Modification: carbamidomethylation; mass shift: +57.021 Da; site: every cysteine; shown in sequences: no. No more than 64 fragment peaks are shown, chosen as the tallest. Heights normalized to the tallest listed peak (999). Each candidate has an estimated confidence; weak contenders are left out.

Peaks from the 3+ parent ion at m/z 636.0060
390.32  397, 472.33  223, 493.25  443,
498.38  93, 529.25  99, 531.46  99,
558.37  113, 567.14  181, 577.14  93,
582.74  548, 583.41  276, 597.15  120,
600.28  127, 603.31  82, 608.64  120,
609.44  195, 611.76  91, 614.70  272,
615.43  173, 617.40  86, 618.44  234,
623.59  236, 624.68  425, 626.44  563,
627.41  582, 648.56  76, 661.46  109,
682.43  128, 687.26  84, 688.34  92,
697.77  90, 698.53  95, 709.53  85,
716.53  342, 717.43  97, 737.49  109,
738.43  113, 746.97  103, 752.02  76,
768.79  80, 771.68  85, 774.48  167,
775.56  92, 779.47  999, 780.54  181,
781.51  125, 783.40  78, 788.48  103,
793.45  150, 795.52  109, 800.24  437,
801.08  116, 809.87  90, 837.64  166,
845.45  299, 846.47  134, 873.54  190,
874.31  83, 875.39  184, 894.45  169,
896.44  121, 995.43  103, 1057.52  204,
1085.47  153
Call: RIDYILAWSTEGKPEK (fairly confident)
Bonds covered: 6 of 15 | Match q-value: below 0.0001
Peak labels: y9++ at 531.46 | y5 at 558.37 | y11++ at 623.59 | b5 at 661.46 | y6 at 687.26 | b6 at 774.48 | b6 iso1 at 775.56 | y7 at 788.48 | b7 at 845.45 | b7 iso1 at 846.47 | y8 or y15++ at 875.39

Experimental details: The biological material was derived from Magallana gigas. The sample: material: gill mitochondria; extract: phosphoprotein-enriched mitochondrial proteins. Proteolysis: trypsin. Fragments were measured at unit resolution, so match them within 0.5 m/z.